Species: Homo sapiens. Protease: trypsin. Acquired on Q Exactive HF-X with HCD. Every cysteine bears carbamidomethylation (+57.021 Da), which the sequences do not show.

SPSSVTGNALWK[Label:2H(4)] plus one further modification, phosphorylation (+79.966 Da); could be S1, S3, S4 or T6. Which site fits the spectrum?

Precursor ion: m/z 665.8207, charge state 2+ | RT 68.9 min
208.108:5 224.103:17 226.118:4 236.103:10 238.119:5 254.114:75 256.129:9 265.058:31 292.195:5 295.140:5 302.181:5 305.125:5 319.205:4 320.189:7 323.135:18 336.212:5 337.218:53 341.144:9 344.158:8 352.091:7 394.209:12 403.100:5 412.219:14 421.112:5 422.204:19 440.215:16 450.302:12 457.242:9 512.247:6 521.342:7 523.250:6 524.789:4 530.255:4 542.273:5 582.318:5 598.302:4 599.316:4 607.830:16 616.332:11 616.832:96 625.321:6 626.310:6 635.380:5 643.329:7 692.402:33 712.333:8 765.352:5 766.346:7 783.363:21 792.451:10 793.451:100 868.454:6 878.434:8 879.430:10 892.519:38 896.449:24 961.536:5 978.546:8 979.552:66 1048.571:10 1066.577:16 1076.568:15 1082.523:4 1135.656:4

Checked against b2 at 265.058, y11++ at 582.318 and y10 at 1066.577: S1 fits, no fit for S3. The ion evidence from b2 at 265.058, y9 at 979.552 and y10 at 1066.577 matches a modified S1 and not a modification on S4. Ion(s) y7 at 793.451, y8 at 892.519 and y9 at 979.552: match for S1, no match for T6. It is on S1, making the peptide S[Phospho]PSSVTGNALWK[Label:2H(4)].

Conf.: 0.99
Fragment assignments: 337.218 y2, 450.302 y3, 521.342 y4, 635.380 y5, 692.402 y6, 793.451 y7, 892.519 y8, 979.552 y9, 1066.577 y10, 582.318 y11++, 265.058 b2, 352.091 b3, 319.205 y2-H2O, 320.189 y2-NH3, 961.536 y9-H2O, 1048.571 y10-H2O, 524.789 y10-H2O++, 254.114 b3-H3PO4, 341.144 b4-H3PO4, 421.112 b4-H2O, 440.215 b5-H3PO4, 712.333 b8-H3PO4, 783.363 b9-H3PO4, 896.449 b10-H3PO4, 1082.523 b11-H3PO4, 616.832 precursor-H3PO4++, 344.158 internal TGNA